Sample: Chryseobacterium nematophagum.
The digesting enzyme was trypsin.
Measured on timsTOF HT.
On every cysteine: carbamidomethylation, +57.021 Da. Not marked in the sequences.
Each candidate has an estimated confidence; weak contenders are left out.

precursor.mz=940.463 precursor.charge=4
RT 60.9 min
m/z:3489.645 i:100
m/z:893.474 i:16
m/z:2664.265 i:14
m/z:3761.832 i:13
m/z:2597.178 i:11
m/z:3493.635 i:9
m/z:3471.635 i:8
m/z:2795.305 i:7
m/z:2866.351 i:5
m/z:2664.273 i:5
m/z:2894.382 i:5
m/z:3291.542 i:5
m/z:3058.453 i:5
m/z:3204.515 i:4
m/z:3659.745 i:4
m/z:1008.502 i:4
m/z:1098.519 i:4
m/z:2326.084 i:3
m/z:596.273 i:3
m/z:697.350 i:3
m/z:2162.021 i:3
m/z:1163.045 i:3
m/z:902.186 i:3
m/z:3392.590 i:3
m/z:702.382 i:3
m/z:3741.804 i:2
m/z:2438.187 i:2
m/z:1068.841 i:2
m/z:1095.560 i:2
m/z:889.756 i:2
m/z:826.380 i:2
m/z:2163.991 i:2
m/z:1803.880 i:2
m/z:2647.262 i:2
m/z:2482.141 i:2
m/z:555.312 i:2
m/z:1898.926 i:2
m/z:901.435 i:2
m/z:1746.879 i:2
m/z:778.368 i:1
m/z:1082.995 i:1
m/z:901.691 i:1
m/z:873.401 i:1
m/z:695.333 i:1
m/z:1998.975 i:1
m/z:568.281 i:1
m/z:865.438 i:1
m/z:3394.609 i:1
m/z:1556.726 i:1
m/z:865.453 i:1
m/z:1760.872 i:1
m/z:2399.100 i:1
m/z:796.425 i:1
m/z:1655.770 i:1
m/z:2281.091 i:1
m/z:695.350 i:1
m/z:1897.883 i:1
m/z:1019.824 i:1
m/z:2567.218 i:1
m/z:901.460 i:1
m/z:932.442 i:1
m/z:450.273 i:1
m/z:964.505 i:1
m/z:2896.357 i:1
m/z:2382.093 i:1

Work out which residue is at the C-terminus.
Lysine (K).

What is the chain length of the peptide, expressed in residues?
It has 32 residues.

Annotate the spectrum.
y6+ (697.350), y7+ +V (796.425), y8+ +P (893.474), y9+ +D (1008.502), y18+ (2162.021), y19++ +Y (1163.045), y20+ +L (2438.187), y21+ +E (2567.218), y22+ +P (2664.265), y23+ +M (2795.305), y23+++ (932.442), y24+ +V (2894.382), y25+++ +Y (1019.824), y26+ +F (3204.515), y26+++ (1068.841), y27+ +S (3291.542), y28+ +T (3392.590), y29+ +P (3489.645), y30++++ +L (901.435), y31+ +G (3659.745), b6+ (555.312), b7+ +F (702.382), b8+ +Y (865.438), b9+ +V (964.505), b10+ +M (1095.560), b15+ (1760.872), b17+ +TH (1998.975), b24+ (2866.351), y22-NH3+ (2647.262), y29-H2O+ (3471.635), b5-H2O+ (450.273), int PTSFY (596.273), y30++++ isotope (901.691)

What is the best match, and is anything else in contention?
VGLPTSFYVMPELYYTHFKNDFTDPVSNTTFK
Match confidence: near certain